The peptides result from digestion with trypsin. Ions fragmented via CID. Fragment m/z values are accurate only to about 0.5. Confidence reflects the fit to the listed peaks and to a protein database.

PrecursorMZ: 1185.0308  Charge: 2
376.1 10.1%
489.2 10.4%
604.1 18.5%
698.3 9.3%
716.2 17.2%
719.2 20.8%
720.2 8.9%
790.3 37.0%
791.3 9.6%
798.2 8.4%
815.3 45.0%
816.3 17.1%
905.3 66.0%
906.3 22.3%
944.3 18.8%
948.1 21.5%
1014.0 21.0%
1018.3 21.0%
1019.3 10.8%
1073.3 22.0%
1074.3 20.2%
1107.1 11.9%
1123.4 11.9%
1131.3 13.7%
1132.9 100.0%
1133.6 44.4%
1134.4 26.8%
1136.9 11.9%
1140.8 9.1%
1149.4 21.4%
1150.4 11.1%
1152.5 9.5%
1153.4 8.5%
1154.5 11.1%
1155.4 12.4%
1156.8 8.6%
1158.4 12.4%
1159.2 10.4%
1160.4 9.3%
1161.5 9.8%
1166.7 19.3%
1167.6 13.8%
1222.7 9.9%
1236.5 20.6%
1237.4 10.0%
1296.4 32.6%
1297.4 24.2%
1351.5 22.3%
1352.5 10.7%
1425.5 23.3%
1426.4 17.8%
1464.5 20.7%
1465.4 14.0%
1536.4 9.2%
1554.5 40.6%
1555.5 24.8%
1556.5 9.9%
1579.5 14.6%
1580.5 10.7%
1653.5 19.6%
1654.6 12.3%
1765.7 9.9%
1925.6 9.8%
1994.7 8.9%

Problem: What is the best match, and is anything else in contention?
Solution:
  (cam)-VWTSGQVEEYDLDADDINSR (90%)

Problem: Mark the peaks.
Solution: y3 = 376.1, y4 = 489.2, y5 = 604.1, b6-18 = 698.3, b6 = 716.2, y6 = 719.2, y6 isotope = 720.2, y7 = 790.3, y7 isotope = 791.3, b7-17 = 798.2, b7 = 815.3, b7 isotope = 816.3, y8 = 905.3, y8 isotope = 906.3, b8 = 944.3, y18^2 = 1014.0, y9 = 1018.3, y9 isotope = 1019.3, b9 = 1073.3, y10 = 1133.6, y10 isotope = 1134.4, b10 = 1236.5, b10 isotope = 1237.4, y11 = 1296.4, y11 isotope = 1297.4, b11 = 1351.5, b11 isotope = 1352.5, y12 = 1425.5, y12 isotope = 1426.4, b12 = 1464.5, b12 isotope = 1465.4, y13 = 1554.5, y13 isotope = 1555.5, b13 = 1579.5, b13 isotope = 1580.5, y14 = 1653.5, y14 isotope = 1654.6, b15 = 1765.7, y17 = 1925.6